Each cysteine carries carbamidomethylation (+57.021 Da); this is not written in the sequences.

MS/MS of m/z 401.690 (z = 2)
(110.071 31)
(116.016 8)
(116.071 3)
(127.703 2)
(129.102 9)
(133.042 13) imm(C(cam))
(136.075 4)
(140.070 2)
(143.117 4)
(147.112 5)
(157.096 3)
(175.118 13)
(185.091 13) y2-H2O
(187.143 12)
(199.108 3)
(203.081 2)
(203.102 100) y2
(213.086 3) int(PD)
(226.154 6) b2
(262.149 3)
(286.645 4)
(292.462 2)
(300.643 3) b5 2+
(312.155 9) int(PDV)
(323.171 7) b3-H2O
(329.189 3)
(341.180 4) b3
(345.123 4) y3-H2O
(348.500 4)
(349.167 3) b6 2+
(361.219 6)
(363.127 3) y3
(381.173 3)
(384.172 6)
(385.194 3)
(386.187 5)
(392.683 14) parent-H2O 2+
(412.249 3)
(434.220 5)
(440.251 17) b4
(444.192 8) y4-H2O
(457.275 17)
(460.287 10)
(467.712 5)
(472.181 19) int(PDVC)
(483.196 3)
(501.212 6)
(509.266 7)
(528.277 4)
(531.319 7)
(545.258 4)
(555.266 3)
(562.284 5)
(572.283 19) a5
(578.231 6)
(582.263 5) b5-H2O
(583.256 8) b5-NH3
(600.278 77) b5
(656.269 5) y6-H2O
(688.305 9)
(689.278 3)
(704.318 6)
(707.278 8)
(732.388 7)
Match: KPDVCPS (highly likely, 95%)
Mods: only the fixed ones | Elemental formula: C33H55N9O12S | Monoisotopic mass: 801.3691 Da | Intensity explained: 57% | Protein match: Gamma-interferon-inducible lysosomal thiol reductase (IFI30, P13284) | Residues: 233-239 | Taxon: Homo sapiens | Termini: one end was not made by the enzyme | Order not fixed by the main ion series: K1-P2

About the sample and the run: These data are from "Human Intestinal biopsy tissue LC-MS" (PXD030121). Organism(s): Homo sapiens. Conditions of this sample: material: colon biopsy tissue; clinical group: severe ulcerative colitis; treatment: none (no infliximab history). The digest was prepared with trypsin. Fragmentation was carried out by HCD, with Orbitrap Exploris 480 as the instrument.